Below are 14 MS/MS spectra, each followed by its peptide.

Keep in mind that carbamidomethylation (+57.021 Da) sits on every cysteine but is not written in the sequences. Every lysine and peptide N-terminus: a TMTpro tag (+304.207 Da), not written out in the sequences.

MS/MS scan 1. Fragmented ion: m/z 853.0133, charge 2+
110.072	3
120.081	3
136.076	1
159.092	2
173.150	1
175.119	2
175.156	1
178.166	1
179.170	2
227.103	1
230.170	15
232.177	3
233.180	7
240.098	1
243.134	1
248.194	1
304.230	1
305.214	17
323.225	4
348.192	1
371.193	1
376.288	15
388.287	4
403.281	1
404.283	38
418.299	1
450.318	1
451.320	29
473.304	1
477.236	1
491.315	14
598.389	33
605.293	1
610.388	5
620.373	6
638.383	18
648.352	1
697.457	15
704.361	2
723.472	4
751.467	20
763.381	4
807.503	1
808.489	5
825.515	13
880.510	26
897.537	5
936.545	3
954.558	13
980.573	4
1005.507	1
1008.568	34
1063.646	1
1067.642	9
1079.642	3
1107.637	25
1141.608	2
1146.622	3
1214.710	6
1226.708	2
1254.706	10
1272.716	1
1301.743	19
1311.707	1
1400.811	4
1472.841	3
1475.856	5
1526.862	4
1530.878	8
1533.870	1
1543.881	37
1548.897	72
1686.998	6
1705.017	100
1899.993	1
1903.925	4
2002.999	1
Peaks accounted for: y1 = 451.32; y2 = 598.39; y3 = 697.46; y4 = 825.52; y5 = 954.56; y6 = 1067.64; y7 = 1214.71; y8 = 1301.74; b1 = 404.28; b2 = 491.32; b3 = 638.38; b4 = 751.47; b5 = 880.51; b6 = 1008.57; b7 = 1107.64; b8 = 1254.71; y4-H2O = 807.50; y4-NH3 = 808.49; y5-H2O = 936.55; b2-H2O = 473.30; b3-H2O = 620.37; a1 = 376.29; a3 = 610.39; a4 = 723.47; a6 = 980.57; a7 = 1079.64; a8 = 1226.71; p = 1705.02; internal LE = 243.13; internal SFL = 348.19; internal LEQ = 371.19; internal SFLE = 477.24; imm(F) = 120.08; cleaved tag = 305.21
Top candidate: VSFLEQVFK (very high)
Precursor error: +0.8 ppm
Share of listed intensity explained: 69%
Protein match: Uncharacterized protein LOC103050372 (LOC103050372, A0A9F2NQG5)
Precursor neutral mass: 1704.012 Da

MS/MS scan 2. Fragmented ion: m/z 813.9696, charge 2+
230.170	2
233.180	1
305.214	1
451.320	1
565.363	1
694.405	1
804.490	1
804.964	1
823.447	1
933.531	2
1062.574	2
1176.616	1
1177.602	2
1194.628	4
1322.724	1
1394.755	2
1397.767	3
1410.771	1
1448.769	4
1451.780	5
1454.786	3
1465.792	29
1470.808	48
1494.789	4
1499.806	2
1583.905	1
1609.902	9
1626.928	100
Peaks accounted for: y1 = 451.32; y2 = 565.36; y3 = 694.41; y4 = 823.45; b4 = 804.49; b5 = 933.53; b6 = 1062.57; b7 = 1176.62; p-H2O^2+ = 804.96; p = 1626.93; cleaved tag = 305.21
Top candidate: TRIEEENK (high)
Precursor error: +0.8 ppm
Share of listed intensity explained: 48%
Protein match: Plectin isoform X1 (LOC103048428, A0A9F3QTW4)
Precursor neutral mass: 1625.925 Da

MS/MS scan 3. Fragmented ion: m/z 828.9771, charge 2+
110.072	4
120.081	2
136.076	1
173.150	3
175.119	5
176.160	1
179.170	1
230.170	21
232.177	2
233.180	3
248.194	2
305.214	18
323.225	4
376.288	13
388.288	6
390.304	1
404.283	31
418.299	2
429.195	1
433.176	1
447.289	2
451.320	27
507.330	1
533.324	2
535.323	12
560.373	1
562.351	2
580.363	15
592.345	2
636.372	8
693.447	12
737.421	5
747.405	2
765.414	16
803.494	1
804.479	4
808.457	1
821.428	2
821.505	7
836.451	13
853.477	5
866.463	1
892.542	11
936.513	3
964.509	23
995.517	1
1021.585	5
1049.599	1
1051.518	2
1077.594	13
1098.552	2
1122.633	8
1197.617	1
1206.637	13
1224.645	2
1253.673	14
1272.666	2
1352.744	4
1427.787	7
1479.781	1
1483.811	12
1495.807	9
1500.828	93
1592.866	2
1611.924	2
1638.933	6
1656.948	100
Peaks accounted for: y1 = 451.32; y2 = 580.36; y3 = 693.45; y4 = 821.51; y5 = 892.54; y6 = 1021.59; y7 = 1122.63; y8 = 1253.67; b1 = 404.28; b2 = 535.32; b3 = 636.37; b4 = 765.41; b5 = 836.45; b6 = 964.51; b7 = 1077.59; b8 = 1206.64; y2-H2O = 562.35; y4-H2O = 803.49; y4-NH3 = 804.48; b4-H2O = 747.41; a1 = 376.29; a2 = 507.33; a4 = 737.42; a5 = 808.46; a6 = 936.51; a7 = 1049.60; p = 1656.95; internal MTEA = 433.18; cleaved tag = 305.21
Top candidate: VMTEAQLEK (very high)
Precursor error: -1.0 ppm
Share of listed intensity explained: 63%
Protein match: 28S ribosomal protein S22, mitochondrial isoform X1 (MRPS22, A0A9F2QVY7)
Precursor neutral mass: 1655.940 Da

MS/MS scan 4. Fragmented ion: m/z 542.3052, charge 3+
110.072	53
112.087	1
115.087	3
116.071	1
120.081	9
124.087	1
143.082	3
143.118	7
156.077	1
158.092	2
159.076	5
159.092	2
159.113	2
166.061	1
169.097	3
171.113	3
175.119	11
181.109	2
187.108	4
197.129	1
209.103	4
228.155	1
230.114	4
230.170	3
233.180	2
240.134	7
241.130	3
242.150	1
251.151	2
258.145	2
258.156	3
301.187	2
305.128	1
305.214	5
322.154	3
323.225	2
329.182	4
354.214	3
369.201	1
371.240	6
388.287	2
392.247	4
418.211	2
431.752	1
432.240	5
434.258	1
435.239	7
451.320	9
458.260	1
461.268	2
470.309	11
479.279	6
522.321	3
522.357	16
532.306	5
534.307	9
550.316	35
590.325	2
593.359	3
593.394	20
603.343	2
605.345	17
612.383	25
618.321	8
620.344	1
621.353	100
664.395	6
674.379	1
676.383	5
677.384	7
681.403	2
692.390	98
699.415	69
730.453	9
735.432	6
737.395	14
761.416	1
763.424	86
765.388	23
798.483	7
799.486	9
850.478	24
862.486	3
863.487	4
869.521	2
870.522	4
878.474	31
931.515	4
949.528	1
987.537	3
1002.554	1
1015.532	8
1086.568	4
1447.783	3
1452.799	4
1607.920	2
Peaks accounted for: y1 = 175.12; y2 = 322.15; y3 = 435.24; y4 = 534.31; y5 = 605.35; y6 = 676.38; b1 = 392.25; b2 = 479.28; b3 = 550.32; b4 = 621.35; b5 = 692.39; b6 = 763.42; b8 = 949.53; y1-NH3 = 158.09; y2-CH4SO = 258.16; y2-NH3 = 305.13; y3-CH4SO = 371.24; y3-NH3 = 418.21; y4-CH4SO = 470.31; y6-CH4SO = 612.38; y7-CH4SO = 699.42; y8-CH4SO = 798.48; y9-CH4SO = 869.52; y9-H2O^2+ = 458.26; y10-NH3 = 987.54; b2-H2O = 461.27; b3-H2O = 532.31; b4-H2O = 603.34; b5-H2O = 674.38; b8-H2O = 931.52; b9-H2O = 1002.55; a3 = 522.32; a4 = 593.36; a5 = 664.40; a6 = 735.43; internal AA-CO = 115.09; internal AA = 143.08; internal AV-CO = 143.12; internal SA = 159.08; internal VS-CO = 159.11; internal VS-H2O = 169.10; internal AV = 171.11; internal VS = 187.11; internal SAA = 230.11; internal AVS-H2O = 240.13; internal AAV = 242.15; internal AVS = 258.15; internal AAVS = 329.18; imm(R-NH3) = 112.09; cleaved tag = 305.21
Top candidate: SSAAAAVSAAVLM[Oxidation]R (very high)
Precursor error: -0.1 ppm
Share of listed intensity explained: 66%
Protein match: PDZ and LIM domain protein 5-like (LOC103062788, A0A9F2WB60)
Precursor neutral mass: 1623.894 Da

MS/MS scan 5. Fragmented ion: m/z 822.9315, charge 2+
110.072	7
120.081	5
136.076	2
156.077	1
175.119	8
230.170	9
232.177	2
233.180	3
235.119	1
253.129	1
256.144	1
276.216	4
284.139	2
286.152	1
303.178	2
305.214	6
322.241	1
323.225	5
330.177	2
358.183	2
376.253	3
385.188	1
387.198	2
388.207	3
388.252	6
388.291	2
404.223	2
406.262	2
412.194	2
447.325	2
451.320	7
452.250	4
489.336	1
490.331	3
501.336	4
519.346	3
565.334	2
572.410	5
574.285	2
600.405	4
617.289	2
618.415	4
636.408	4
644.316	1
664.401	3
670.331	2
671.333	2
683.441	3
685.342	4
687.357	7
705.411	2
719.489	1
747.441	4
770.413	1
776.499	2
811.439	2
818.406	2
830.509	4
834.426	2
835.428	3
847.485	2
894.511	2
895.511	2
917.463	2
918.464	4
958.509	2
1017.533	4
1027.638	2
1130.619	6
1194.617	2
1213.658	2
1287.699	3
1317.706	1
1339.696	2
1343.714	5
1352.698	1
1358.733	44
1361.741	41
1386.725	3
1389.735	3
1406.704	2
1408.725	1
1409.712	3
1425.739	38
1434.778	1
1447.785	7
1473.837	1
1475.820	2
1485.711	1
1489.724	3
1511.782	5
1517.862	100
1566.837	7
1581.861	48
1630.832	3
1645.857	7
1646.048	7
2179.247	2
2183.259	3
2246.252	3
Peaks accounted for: y1 = 175.12; y2 = 303.18; y3 = 404.22; y5 = 687.36; y6 = 834.43; b1 = 452.25; b2 = 565.33; b3 = 664.40; b4 = 811.44; b5 = 958.51; y2-NH3 = 286.15; y3-NH3 = 387.20; y5-NH3 = 670.33; y7-CH4SO = 917.46; b2-CH4SO = 501.34; b3-CH4SO = 600.41; b4-CH4SO = 747.44; b5-CH4SO = 894.51; a3 = 636.41; imm(F) = 120.08; cleaved tag = 305.21
Top candidate: M[Oxidation]LVM[Oxidation]FPWTQR (high)
Precursor error: -0.2 ppm
Share of listed intensity explained: 12%
Protein match: Hemoglobin subunit beta-2-like (LOC103064415, A0A9F2WLS5)
Precursor neutral mass: 1643.848 Da

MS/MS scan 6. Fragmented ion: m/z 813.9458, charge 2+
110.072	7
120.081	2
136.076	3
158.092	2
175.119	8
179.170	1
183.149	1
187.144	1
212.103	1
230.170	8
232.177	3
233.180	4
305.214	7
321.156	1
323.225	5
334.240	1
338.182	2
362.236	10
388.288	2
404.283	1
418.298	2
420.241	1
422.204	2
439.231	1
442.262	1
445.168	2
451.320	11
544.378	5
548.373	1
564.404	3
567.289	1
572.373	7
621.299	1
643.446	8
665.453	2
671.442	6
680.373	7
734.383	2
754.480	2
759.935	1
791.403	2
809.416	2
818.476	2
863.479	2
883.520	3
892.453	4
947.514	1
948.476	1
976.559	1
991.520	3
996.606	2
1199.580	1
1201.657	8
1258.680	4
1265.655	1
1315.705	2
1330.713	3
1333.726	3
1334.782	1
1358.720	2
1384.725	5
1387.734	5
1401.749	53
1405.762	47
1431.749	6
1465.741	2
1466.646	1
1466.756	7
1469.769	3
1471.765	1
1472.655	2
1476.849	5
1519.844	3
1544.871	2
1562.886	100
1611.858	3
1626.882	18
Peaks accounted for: y1 = 175.12; y2 = 338.18; y3 = 439.23; y4 = 567.29; y5 = 680.37; y6 = 809.42; y10 = 1265.66; b1 = 362.24; b3 = 572.37; b4 = 671.44; b5 = 818.48; b6 = 947.51; y1-NH3 = 158.09; y2-NH3 = 321.16; y3-NH3 = 422.20; y6-H2O = 791.40; y7-CH4SO = 892.45; y8-CH4SO = 991.52; y10-CH4SO = 1201.66; b5-CH4SO = 754.48; b6-CH4SO = 883.52; b7-CH4SO = 996.61; a1 = 334.24; a3 = 544.38; a4 = 643.45; p = 1626.88; imm(Y) = 136.08; cleaved tag = 305.21
Top candidate: GPIVM[Oxidation]ELQTYR (high)
Precursor error: -0.1 ppm
Share of listed intensity explained: 27%
Protein match: Pyruvate dehydrogenase E1 component subunit alpha (PDHA1, A0A9F5N4L9)
Precursor neutral mass: 1625.877 Da

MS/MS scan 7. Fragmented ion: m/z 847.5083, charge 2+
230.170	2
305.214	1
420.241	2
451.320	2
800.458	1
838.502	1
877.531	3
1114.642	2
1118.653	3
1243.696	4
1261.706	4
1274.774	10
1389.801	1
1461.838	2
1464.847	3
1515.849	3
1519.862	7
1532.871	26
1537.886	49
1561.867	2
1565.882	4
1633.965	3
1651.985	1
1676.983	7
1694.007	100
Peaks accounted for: y1 = 451.32; y5 = 877.53; y8 = 1274.77; b1 = 420.24; b8 = 1243.70; b4-NH3 = 800.46; p-H2O^2+ = 838.50; p = 1694.01; cleaved tag = 305.21
Top candidate: DQIRPSLEK (high)
Precursor error: +0.0 ppm
Share of listed intensity explained: 52%
Protein match: Catenin alpha-3-like (LOC103049537, A0A9F2WLE7)
Precursor neutral mass: 1693.002 Da

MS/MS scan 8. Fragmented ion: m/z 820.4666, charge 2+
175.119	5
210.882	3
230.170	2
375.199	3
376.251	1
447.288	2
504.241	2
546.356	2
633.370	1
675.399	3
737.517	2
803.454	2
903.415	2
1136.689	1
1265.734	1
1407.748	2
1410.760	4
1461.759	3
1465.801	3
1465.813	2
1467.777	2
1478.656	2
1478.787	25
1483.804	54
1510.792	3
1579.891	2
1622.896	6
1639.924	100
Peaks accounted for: y1 = 175.12; y3 = 375.20; y4 = 504.24; y8 = 903.42; b1 = 737.52; b5 = 1136.69; b6 = 1265.73; b6^2+ = 633.37; b8 = 1465.81; p = 1639.92
Top candidate: KAAQEEAER (high)
Precursor error: +0.0 ppm
Share of listed intensity explained: 50%
Protein match: Plectin isoform X1 (LOC103048428, A0A9F3QTW4)
Precursor neutral mass: 1638.919 Da

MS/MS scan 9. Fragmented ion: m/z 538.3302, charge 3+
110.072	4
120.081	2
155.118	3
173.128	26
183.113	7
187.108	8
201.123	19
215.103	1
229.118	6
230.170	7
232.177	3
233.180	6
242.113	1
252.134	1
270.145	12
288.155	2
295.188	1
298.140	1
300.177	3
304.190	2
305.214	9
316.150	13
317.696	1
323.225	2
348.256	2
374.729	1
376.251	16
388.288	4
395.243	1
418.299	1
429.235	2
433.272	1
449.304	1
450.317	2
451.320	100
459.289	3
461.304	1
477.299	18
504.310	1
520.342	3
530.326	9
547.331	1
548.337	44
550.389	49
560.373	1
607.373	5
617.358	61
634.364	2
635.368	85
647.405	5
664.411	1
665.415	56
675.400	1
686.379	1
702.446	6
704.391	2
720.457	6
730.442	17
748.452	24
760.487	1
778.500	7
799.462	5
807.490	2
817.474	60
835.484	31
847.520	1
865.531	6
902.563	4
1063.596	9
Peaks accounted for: y1 = 451.32; y2 = 550.39; y3 = 665.42; y4 = 778.50; y5 = 865.53; y5^2+ = 433.27; b1 = 376.25; b2 = 477.30; b3 = 548.34; b4 = 635.37; b5 = 748.45; b6 = 835.48; b8 = 1063.60; y3-H2O = 647.41; y4-H2O = 760.49; y5-H2O = 847.52; b2-H2O = 459.29; b3-H2O = 530.33; b4-H2O = 617.36; b5-H2O = 730.44; b6-H2O = 817.47; a1 = 348.26; a2 = 449.30; a3 = 520.34; a4 = 607.37; a5 = 720.46; a6 = 807.49; internal SL-CO = 173.13; internal SL-H2O = 183.11; internal DV-CO = 187.11; internal SL = 201.12; internal DV = 215.10; internal LD = 229.12; internal SLS-H2O = 270.15; internal SLS = 288.16; internal SLD-H2O = 298.14; internal SLD = 316.15; internal LSLD = 429.24; cleaved tag = 305.21
Top candidate: ATASLSLDVK (very high)
Precursor error: -0.3 ppm
Share of listed intensity explained: 91%
Protein match: Transferrin receptor protein 1 (TFRC, A0A9F2WJE5)
Precursor neutral mass: 1611.969 Da

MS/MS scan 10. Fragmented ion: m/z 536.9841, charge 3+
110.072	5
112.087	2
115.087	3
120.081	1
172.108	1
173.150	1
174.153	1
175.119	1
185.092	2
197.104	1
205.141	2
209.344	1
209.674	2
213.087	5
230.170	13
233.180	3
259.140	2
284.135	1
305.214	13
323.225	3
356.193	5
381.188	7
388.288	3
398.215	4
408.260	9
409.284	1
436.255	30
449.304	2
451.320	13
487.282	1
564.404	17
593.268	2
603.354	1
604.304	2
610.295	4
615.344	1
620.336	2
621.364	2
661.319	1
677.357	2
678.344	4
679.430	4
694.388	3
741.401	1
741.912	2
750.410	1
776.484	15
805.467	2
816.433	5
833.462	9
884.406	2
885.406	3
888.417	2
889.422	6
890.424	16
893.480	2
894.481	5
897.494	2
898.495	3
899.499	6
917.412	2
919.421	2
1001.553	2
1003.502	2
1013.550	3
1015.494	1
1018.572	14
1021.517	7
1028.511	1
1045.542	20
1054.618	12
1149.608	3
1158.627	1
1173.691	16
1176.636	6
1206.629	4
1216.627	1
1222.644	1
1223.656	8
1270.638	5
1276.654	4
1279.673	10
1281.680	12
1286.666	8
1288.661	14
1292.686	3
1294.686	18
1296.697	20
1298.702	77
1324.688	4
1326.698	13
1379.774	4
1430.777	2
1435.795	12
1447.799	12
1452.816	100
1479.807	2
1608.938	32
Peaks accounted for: y1 = 451.32; y2 = 564.40; y3 = 679.43; y4 = 776.48; y8 = 1173.69; b1 = 436.26; b3 = 620.34; b4 = 677.36; b5 = 833.46; b7 = 1045.54; b8 = 1158.63; b5-NH3 = 816.43; b7-NH3 = 1028.51; a1 = 408.26; a5 = 805.47; p = 1608.94; imm(R-NH3) = 112.09; cleaved tag = 305.21
Top candidate: MPSGRPDLK (very high)
Precursor error: -0.6 ppm
Share of listed intensity explained: 27%
Protein match: Collagen alpha-1(VI) chain (COL6A1, A0A9F2R3C1)
Precursor neutral mass: 1607.930 Da

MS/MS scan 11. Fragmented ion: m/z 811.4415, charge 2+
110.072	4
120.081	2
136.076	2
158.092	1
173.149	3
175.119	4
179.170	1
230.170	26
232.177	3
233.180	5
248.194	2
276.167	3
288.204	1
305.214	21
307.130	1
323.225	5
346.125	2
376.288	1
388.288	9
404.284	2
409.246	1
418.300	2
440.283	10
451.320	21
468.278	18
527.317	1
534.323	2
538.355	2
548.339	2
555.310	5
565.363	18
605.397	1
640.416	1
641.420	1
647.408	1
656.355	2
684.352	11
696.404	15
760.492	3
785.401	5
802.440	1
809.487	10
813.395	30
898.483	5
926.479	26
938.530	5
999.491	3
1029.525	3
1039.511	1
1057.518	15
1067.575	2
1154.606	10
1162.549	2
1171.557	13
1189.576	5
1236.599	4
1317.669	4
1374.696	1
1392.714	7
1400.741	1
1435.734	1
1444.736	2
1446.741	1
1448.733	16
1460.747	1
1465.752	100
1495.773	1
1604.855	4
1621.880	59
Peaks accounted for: y1 = 451.32; y2 = 565.36; y3 = 696.40; y4 = 809.49; y5 = 938.53; y6 = 1067.58; y7 = 1154.61; b1 = 468.28; b2 = 555.31; b3 = 684.35; b4 = 813.40; b5 = 926.48; b6 = 1057.52; b7 = 1171.56; y2-NH3 = 548.34; b6-H2O = 1039.51; a1 = 440.28; a2 = 527.32; a3 = 656.36; a4 = 785.40; a5 = 898.48; a6 = 1029.53; p-H2O^2+ = 802.44; p = 1621.88; internal SEE = 346.13; imm(Y) = 136.08; cleaved tag = 305.21
Top candidate: YSEELMNK (very high)
Precursor error: +0.4 ppm
Share of listed intensity explained: 57%
Protein match: Queuosine 5'-phosphate N-glycosylase/hydrolase (CUNH9orf64, A0A9F2WFL8)
Precursor neutral mass: 1620.868 Da

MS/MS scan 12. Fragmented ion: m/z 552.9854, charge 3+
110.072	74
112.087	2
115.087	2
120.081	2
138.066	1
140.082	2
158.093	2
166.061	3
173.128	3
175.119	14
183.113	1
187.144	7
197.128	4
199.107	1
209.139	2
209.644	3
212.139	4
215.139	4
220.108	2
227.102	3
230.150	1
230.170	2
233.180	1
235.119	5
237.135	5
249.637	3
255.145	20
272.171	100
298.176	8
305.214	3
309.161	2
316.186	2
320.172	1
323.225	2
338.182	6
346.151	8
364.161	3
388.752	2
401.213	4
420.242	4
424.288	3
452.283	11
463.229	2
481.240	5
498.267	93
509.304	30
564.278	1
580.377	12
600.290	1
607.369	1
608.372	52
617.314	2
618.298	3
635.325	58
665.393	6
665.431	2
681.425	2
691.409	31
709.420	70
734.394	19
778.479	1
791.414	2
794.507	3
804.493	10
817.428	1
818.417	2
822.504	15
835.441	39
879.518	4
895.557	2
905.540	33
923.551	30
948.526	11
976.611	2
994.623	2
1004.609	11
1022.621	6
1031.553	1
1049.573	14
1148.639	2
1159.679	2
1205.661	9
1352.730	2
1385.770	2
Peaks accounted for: y1 = 175.12; y2 = 272.17; y3 = 401.21; y4 = 498.27; y4^2+ = 249.64; y5 = 635.33; y6 = 734.39; y7 = 835.44; y8 = 948.53; y9 = 1049.57; y10 = 1148.64; y11 = 1205.66; b1 = 452.28; b2 = 509.30; b3 = 608.37; b4 = 709.42; b5 = 822.50; b6 = 923.55; b7 = 1022.62; b8 = 1159.68; b10 = 1385.77; y1-NH3 = 158.09; y2-NH3 = 255.15; y4-NH3 = 481.24; y5-H2O = 617.31; y5-NH3 = 618.30; y5-H2O^2+ = 309.16; y7-H2O = 817.43; y7-NH3 = 818.42; y9-H2O = 1031.55; b4-H2O = 691.41; b5-H2O = 804.49; b6-H2O = 905.54; b7-H2O = 1004.61; a1 = 424.29; a3 = 580.38; a4 = 681.43; a5 = 794.51; a6 = 895.56; a7 = 994.62; internal TI-CO = 187.14; internal TI-H2O = 197.13; internal PE-CO = 199.11; internal VH-CO = 209.14; internal TI = 215.14; internal PE = 227.10; internal HP = 235.12; internal VH = 237.14; internal TIT-H2O = 298.18; internal TIT = 316.19; internal TVH-H2O = 320.17; internal TVH = 338.18; internal HPE-H2O = 346.15; internal HPE = 364.16; internal VHPE = 463.23; imm(H) = 110.07; imm(R-NH3) = 112.09; imm(F) = 120.08; cleaved tag = 305.21
Top candidate: FGVTITVHPEPR (very high)
Precursor error: +1.4 ppm
Share of listed intensity explained: 94%
Protein match: Titin (TTN, A0A9F5I8Y1)
Precursor neutral mass: 1655.934 Da

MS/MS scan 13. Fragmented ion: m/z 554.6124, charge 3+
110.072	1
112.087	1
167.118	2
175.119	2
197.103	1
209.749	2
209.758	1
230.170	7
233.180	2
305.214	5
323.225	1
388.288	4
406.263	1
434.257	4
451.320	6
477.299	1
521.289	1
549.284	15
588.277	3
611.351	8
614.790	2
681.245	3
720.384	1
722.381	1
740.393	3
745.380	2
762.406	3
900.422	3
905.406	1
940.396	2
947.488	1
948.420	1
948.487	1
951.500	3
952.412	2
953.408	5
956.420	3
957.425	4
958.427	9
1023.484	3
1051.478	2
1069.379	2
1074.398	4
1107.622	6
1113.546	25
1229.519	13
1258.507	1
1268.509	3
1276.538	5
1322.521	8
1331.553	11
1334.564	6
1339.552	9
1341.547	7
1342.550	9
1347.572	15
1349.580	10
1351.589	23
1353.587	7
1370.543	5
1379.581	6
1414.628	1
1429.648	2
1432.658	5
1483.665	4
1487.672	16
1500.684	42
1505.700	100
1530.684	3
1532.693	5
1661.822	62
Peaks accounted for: y1 = 451.32; y2 = 611.35; y3 = 740.39; y4 = 900.42; y6 = 1113.55; y7^2+ = 614.79; b1 = 434.26; b2 = 549.28; b4 = 762.41; b6 = 1051.48; y3-H2O = 722.38; b4-NH3 = 745.38; b5-NH3 = 905.41; a1 = 406.26; a2 = 521.29; a6 = 1023.48; p = 1661.82; imm(R-NH3) = 112.09; cleaved tag = 305.21
Top candidate: EDGRCECK (high)
Precursor error: -0.3 ppm
Share of listed intensity explained: 28%
Protein match: Laminin subunit gamma-1 (LAMC1, A0A9F2N4C2)
Precursor neutral mass: 1660.815 Da

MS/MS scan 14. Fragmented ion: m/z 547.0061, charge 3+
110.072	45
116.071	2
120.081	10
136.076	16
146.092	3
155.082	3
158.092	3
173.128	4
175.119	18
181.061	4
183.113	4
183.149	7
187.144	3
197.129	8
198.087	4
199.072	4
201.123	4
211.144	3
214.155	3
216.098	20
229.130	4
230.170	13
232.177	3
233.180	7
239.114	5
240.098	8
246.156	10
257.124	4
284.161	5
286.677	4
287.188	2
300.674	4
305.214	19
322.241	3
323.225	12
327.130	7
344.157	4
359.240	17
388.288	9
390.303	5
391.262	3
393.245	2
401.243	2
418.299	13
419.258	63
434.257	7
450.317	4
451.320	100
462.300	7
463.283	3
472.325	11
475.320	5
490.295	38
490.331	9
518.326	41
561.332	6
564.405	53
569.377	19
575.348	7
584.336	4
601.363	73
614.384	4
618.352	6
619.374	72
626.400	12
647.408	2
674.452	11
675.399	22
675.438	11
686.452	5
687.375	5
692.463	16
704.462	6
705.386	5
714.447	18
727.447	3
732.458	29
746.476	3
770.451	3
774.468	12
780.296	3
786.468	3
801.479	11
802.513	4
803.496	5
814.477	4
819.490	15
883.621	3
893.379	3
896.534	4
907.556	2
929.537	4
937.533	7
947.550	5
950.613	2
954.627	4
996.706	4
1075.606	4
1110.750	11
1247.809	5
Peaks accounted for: y1 = 451.32; y2 = 564.41; y3 = 692.46; y5 = 907.56; b1 = 419.26; b2 = 518.33; b3 = 619.37; b4 = 732.46; b5 = 819.49; b6 = 947.55; b7 = 1075.61; y3-H2O = 674.45; y3-NH3 = 675.44; y4-H2O = 802.51; y4-NH3 = 803.50; b3-H2O = 601.36; b4-H2O = 714.45; b5-H2O = 801.48; b6-H2O = 929.54; a1 = 391.26; a2 = 490.33; a4 = 704.46; internal VT-CO = 173.13; internal VT-H2O = 183.11; internal SQ-H2O = 198.09; internal VT = 201.12; internal SQ = 216.10; internal QQ-CO = 229.13; internal QQ = 257.12; internal SQQ = 344.16; internal VTLS = 401.24; cleaved tag = 305.21
Top candidate: NVTLSQQLK (very high)
Precursor error: +0.2 ppm
Share of listed intensity explained: 55%
Protein match: Phosphoglucomutase-2 (PGM2, A0A9F3VZ72)
Precursor neutral mass: 1637.996 Da

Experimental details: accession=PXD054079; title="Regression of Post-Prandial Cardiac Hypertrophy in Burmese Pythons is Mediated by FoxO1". organism=Python bivittatus. Ventricle lysed in SDS buffer, reduced/alkylated, SP3 digestion with Lys-C/trypsin, TMTpro 16-plex labelling, high-pH reversed-phase fractionation into 12 fractions, nano C18 LC on Q Exactive HF-X, HCD MS2 data-dependent top-15. enzyme=trypsin. Instrument of acquisition: Q Exactive HF-X. The peak lists were processed by MaxQuant, which moves fragments of known charge to their 1+ m/z.